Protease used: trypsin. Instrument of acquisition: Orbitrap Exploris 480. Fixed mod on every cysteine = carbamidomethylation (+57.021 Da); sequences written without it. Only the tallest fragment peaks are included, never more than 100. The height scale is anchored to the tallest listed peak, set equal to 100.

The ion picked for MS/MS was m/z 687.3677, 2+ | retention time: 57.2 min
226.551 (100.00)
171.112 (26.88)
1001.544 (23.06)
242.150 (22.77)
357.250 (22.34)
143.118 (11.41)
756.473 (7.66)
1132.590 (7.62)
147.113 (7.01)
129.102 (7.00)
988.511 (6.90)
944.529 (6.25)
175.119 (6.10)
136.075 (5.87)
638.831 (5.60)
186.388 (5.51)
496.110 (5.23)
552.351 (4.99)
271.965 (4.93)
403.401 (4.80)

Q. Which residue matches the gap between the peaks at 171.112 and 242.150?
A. The spacing comes out at 71.038. That corresponds to alanine (A), residue mass 71.037.

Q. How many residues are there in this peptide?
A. Residue count: 14.

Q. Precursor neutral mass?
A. 1372.721 Da. Working: subtract the proton mass 1.00728 from the m/z, then multiply by 2.

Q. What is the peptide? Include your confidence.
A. VAAMGGMSAQIPIK
Confidence in the match: 99%

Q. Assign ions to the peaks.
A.
129.10 y1-H2O
143.12 a2
147.11 y1
171.11 b2
242.15 b3
357.25 y3
756.47 y7
944.53 y9
1001.54 y10
1132.59 y11

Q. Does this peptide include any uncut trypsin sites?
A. No.

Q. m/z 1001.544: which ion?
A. What appears at m/z 1001.544 is y10, namely the last 10 residues (GGMSAQIPIK), charge 1+.

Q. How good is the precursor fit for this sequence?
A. The theoretical m/z is 687.3676, which gives an error of +0.1 ppm.